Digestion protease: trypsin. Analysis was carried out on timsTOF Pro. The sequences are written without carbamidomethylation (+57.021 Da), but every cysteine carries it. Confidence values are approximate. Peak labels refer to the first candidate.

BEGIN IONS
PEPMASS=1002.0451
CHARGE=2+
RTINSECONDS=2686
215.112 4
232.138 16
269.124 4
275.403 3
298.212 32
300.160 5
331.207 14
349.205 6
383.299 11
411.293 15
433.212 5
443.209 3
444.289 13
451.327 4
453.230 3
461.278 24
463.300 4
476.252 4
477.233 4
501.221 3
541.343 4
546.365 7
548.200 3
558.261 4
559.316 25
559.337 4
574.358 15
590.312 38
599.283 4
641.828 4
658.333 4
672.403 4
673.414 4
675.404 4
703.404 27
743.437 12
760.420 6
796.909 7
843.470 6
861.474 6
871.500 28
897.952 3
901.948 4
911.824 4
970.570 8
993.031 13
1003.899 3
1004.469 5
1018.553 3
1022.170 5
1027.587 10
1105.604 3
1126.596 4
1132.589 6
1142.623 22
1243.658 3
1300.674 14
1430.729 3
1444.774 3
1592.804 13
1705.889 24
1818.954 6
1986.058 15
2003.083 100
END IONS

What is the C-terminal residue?
Arginine, i.e. R.

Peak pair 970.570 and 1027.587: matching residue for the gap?
Observed difference: 57.017. Matching residue: glycine (G). Residue mass: 57.021.

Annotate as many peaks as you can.
215.11 = y2-NH3, 232.14 = y2, 298.21 = b3, 331.21 = y3, 383.30 = a4, 411.29 = b4, 444.29 = y4, 461.28 = int(ALIY), 546.37 = a5, 559.32 = y5, 574.36 = b5, 672.40 = y6, 675.40 = a6, 703.40 = b6, 743.44 = y7, 760.42 = b7, 796.91 = y15²⁺, 843.47 = b8-H2O, 861.47 = b8, 871.50 = y8, 970.57 = y9, 993.03 = precursor-H2O²⁺, 1027.59 = y10, 1132.59 = b11, 1142.62 = y11, 1243.66 = y12, 1300.67 = y13, 1444.77 = b14, 1592.80 = y15, 1705.89 = y16, 1818.95 = y17, 2003.08 = precursor

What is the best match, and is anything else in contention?
IALIYEGTN(deam)GVQALDLVGR (prob. 0.99)

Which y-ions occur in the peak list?
y2, y3, y4, y5, y6, y7, y8, y9, y10, y11, y12, y13, y15, y16 and y17.

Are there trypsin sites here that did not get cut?
No, none.

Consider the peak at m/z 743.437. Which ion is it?
mz=743.437; ion=y7; description=the last 7 residues (ALDLVGR), charge 1+

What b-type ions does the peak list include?
b3, b4, b5, b6, b7, b8, b11 and b14.